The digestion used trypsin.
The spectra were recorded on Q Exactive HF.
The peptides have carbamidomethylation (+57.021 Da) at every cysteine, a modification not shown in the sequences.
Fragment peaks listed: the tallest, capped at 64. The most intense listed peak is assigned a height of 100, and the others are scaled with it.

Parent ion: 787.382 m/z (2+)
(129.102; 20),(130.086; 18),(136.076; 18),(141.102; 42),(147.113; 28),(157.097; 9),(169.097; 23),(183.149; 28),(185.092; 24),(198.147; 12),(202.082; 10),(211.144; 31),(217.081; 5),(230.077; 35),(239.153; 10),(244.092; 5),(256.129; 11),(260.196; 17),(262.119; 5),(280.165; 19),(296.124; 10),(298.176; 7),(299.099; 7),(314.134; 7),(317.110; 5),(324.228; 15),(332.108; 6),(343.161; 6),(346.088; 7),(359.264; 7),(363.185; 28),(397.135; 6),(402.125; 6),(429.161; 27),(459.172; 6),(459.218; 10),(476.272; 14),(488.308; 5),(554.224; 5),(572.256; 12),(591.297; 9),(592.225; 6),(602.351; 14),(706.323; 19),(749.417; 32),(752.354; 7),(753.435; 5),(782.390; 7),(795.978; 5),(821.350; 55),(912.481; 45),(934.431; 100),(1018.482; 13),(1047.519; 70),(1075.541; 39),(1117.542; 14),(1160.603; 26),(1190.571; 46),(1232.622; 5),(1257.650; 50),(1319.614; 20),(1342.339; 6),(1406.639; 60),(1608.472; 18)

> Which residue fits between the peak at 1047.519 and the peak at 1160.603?
They sit 113.084 apart, and that matches leucine or isoleucine (L/I) (residue mass 113.084).

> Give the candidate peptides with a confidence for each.
DNSPLLLDDDISEK [0.99]

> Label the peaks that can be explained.
129.102,y1-H2O
130.086,y1-NH3
147.113,y1
202.082,a2
230.077,b2
280.165,SPL-H2O internal
298.176,SPL internal
299.099,b3-H2O
317.110,b3
324.228,PLL internal
346.088,DDD internal
363.185,y3
397.135,b4-NH3
459.172,LDDD internal
476.272,y4
591.297,y5
706.323,y6
821.350,y7
934.431,y8
1047.519,y9
1160.603,y10
1257.650,y11
Looks chimeric with: APSEDYYFNEVIK (2+), giving b2 169.097, b3 256.129, y2 260.196, y3 359.264, y4 488.308, y5 602.351, y6 749.417, y7 912.481, y8 1075.541, y9 1190.571, y10 1319.614, y11 1406.639